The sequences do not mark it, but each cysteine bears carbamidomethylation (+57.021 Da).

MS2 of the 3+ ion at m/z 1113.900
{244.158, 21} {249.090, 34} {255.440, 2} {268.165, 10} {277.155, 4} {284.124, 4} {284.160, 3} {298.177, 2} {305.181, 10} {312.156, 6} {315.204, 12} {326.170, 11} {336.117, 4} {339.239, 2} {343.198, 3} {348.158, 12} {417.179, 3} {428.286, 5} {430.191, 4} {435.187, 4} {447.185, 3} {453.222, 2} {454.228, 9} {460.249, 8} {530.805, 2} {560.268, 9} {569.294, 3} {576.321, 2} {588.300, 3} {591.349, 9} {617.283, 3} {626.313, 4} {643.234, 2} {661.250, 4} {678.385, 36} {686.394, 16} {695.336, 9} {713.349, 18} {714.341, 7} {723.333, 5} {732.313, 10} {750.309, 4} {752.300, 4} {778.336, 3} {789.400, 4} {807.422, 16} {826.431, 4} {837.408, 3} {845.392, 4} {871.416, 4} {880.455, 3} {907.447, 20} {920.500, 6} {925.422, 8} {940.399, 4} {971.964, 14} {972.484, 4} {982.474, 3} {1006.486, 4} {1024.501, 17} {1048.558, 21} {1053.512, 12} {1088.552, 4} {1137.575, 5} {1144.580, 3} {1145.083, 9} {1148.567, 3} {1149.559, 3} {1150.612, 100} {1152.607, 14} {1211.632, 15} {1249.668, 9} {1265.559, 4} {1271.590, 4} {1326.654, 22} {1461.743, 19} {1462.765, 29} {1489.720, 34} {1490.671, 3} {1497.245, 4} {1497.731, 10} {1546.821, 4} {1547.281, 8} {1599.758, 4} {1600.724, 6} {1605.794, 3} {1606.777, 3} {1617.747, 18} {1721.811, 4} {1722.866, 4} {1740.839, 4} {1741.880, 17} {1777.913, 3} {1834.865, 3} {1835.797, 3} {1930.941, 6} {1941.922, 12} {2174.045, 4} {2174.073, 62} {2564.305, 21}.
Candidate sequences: {"TM(ox)VSNEVYLLPLKDDGSPDVPGEYIYIAPK": "probable"}
Modifications: oxidation on M2; Monoisotopic mass: 3338.6632 Da; Share of listed intensity explained: 36%; Cleavages seen: 14 of 29; From protein: Glycogen debranching enzyme (SMACR_01428, A0A8S8ZXT7); Taxon: Sordaria macrospora; Measured neutral mass: 3338.678 Da; Order not fixed by the main ion series: T1-M2, N5-Y8, P11-L12, K13-D15, G16-S17, P18-D19, P21-I25, A28-K30
Labelled peaks:
* 315.20 = y3
* 428.29 = y4
* 591.35 = y5
* 1150.61 = y10
* 1249.67 = y11
* 1461.74 = y13
* 1605.79 = y15
* 982.47 = y18^2
* 2174.07 = y20
* 249.09 = b2
* 348.16 = b3
* 435.19 = b4
* 940.40 = b8
* 1053.51 = b9
* 298.18 = y3-17
* 284.16 = b3-64
* 417.18 = b4-18
* 661.25 = b6-17
* 1148.57 = b10-18
* 1149.56 = b10-17
* 284.12 = int(PGE)
* 312.16 = int(PDV)
* 339.24 = int(PLK)
* 430.19 = int(VSNE)
* 447.19 = int(PGEY)
* 560.27 = int(PGEYI)
* 569.29 = int(PLKDD)
* 626.31 = int(PLKDDG)
* 723.33 = int(PGEYIY)

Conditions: Derived from Sordaria macrospora. Conditions of this sample: strain: R19027 (wild type); genotype: wild type; genome: PRJNA391581; material: mycelium; time: 7 days; medium: BMM liquid medium; method: trypsin digestion, pH 8. Proteins were digested with trypsin.